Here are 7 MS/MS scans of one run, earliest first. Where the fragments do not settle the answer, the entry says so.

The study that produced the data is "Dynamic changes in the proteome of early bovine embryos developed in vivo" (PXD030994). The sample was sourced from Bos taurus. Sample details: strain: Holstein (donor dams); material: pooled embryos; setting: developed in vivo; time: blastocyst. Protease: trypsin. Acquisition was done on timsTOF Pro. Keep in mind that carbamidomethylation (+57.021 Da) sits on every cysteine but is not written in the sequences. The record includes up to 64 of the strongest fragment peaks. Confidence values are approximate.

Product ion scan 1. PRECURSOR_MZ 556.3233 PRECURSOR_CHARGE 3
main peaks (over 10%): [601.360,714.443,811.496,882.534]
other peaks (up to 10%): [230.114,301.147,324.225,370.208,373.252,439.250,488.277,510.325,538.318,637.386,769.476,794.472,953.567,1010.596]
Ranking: no confident match

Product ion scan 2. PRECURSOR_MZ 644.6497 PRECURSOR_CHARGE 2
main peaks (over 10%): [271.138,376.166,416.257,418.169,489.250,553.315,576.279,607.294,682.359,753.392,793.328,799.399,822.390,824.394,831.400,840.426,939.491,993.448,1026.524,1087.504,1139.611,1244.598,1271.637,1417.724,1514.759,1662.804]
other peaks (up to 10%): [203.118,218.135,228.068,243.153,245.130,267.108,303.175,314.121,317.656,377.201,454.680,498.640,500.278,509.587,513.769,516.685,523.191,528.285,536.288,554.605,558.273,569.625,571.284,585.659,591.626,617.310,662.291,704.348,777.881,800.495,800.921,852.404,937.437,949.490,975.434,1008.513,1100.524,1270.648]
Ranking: unknown

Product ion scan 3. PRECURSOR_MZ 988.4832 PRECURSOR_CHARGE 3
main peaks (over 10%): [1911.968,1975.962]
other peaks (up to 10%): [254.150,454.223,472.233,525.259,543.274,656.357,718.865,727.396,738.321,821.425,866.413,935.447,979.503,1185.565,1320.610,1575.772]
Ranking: unassigned

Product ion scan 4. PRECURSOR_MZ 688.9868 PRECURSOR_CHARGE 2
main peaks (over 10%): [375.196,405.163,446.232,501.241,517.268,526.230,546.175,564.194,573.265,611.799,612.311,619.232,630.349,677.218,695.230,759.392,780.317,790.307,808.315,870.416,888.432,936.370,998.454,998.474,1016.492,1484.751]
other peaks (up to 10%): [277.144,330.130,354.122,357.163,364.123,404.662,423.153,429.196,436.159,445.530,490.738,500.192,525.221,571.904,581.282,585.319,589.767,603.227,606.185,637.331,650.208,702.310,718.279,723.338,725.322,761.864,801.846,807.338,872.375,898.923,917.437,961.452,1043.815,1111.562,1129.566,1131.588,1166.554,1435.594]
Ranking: unknown

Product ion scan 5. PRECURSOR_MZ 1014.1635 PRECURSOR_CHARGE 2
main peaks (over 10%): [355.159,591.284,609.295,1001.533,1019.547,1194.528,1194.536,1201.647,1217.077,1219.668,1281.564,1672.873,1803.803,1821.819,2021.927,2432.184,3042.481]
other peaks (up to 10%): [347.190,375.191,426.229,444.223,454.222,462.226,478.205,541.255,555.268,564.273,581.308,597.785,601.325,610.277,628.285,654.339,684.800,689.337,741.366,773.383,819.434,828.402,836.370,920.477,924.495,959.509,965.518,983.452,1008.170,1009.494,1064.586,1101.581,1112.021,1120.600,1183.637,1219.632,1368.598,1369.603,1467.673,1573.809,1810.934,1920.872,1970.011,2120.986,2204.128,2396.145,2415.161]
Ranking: unassigned

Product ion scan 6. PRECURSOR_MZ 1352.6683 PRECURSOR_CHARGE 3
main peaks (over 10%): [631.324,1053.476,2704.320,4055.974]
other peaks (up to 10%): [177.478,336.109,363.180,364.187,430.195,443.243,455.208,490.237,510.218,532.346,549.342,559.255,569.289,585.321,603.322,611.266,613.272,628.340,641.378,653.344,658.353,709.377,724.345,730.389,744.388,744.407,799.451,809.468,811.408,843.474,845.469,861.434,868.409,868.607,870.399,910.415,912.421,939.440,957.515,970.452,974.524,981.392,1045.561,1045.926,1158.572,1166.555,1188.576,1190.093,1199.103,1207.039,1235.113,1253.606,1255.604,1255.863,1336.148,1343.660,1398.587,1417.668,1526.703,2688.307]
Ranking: unassigned

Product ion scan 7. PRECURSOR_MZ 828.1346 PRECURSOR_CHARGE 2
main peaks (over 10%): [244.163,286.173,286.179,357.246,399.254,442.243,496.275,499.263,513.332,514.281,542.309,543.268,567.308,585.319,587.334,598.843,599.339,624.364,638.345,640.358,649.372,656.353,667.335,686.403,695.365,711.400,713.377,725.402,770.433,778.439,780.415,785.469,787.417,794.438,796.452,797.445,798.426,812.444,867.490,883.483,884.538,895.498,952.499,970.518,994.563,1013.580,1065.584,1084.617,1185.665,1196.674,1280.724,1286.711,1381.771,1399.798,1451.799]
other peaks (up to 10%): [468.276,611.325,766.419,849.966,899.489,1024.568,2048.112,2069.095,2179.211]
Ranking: no peptide assigned